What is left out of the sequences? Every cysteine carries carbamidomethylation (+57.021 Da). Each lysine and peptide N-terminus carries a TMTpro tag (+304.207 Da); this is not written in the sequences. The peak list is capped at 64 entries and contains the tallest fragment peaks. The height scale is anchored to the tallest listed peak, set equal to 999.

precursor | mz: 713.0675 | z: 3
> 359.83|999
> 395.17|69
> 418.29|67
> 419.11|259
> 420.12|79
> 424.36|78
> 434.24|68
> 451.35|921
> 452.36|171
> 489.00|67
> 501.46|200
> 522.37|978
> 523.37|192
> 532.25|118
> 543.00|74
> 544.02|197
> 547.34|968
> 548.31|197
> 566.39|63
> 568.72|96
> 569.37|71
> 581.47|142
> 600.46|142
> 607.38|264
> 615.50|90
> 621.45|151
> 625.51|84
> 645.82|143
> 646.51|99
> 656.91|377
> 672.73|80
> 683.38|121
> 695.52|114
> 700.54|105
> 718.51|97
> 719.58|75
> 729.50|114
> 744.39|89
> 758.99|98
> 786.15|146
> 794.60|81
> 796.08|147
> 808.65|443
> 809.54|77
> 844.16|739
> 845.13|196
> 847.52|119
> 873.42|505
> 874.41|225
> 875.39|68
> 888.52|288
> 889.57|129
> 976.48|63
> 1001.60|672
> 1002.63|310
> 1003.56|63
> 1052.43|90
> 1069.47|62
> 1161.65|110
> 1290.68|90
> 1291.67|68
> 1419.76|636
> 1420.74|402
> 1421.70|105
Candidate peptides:
1) EIPPFICEEPVAK - 99%
Chemical formula: C86[13C]14H159N17[15N]4O27S; Theoretical neutral mass: 2136.1786 Da; Precursor mass error: +1.0 ppm; Cleavages seen: 10 of 12; From protein: Isoform 3 of Microtubule-associated protein 4 (MAP4, P27816-3); Measured neutral mass: 2136.181 Da; Residues whose order the peaks leave open: P3-F5
Annotated peaks:
359.83	y4^2
424.36	y5^2
434.24	b1
451.35	y1
452.36	y1 13C
489.00	y6^2
501.46	b6^2
522.37	y2
523.37	y2 13C
547.34	b2
548.31	b2 13C
568.72	y7^2
581.47	b7^2
621.45	y3
625.51	y8^2
645.82	b8^2
700.54	y4-H2O
718.51	y4
758.99	b10^2
796.08	y11^2
808.65	b11^2
844.16	b12^2
847.52	y5
888.52	b5
889.57	b5 13C
976.48	y6
1001.60	b6
1002.63	b6 13C
1161.65	b7
1290.68	b8
1291.67	b8 13C
1419.76	b9
1420.74	b9 13C

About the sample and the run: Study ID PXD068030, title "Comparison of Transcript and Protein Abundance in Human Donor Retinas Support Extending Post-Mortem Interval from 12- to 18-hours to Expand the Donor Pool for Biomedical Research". Species of origin: Homo sapiens. Conditions of this sample: material: retina (macular punch inferior to fovea); mixed in multiplex: post-mortem interval 12 h and 18 h, 7 donors; fraction: high pH fraction 27% acetonitrile. Proteolysis: trypsin. The fragmentation method was CID, and the measurements were made on Orbitrap Eclipse. Fragment m/z values are accurate only to about 0.5.